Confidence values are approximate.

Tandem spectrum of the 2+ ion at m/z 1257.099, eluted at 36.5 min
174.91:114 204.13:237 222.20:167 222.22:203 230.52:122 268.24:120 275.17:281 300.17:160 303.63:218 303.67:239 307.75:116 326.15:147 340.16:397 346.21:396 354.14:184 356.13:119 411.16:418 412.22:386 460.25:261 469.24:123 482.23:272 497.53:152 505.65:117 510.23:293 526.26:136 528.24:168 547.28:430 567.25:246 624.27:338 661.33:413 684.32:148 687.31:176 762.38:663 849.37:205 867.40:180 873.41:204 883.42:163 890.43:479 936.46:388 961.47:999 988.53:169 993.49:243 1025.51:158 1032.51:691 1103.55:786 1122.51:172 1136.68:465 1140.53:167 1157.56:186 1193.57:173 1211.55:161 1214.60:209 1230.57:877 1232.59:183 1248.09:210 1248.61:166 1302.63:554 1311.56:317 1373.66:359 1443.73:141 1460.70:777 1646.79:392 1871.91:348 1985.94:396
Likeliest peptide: EAGGGGVGGPGAK(+58.01)SAAQAAAQTNSNAAGK
How sure: 75%
Identified fragments: 961.47 = y10, 1103.55 = y12, 1460.70 = y16, 1032.51 = y11, 762.38 = y8, 1302.63 = y14, 890.43 = y9, 547.28 = y6, 411.16 = b6-H2O, 661.33 = y7, 346.21 = y4, 1985.94 = y22, 1646.79 = y17, 936.46 = y20++, 412.22 = int. PGAK(+58.01), 1373.66 = y15, 1871.91 = y20, 624.27 = b9-H2O, 510.23 = b7-H2O, 275.17 = y3, 460.25 = y5, 567.25 = b8-H2O, 993.49 = y22++, 204.13 = y2, 1248.09 = prec-H2O++, 1214.60 = y13-NH3, 849.37 = b12-H2O, 873.41 = y9-NH3, 354.14 = b5-H2O, 867.40 = b12, 1193.57 = b15-H2O, 1122.51 = b14-H2O, 528.24 = b7, 1140.53 = b14, 1248.61 = prec-NH3++, 1211.55 = b15

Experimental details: Organisms in this study: Caenorhabditis elegans and Homo sapiens. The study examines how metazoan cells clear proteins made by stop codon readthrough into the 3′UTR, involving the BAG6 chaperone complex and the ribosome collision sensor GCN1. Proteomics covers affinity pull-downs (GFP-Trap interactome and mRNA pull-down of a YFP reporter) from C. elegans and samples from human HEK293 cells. The digestion used trypsin. Spectra were recorded on Q Exactive HF using HCD fragmentation.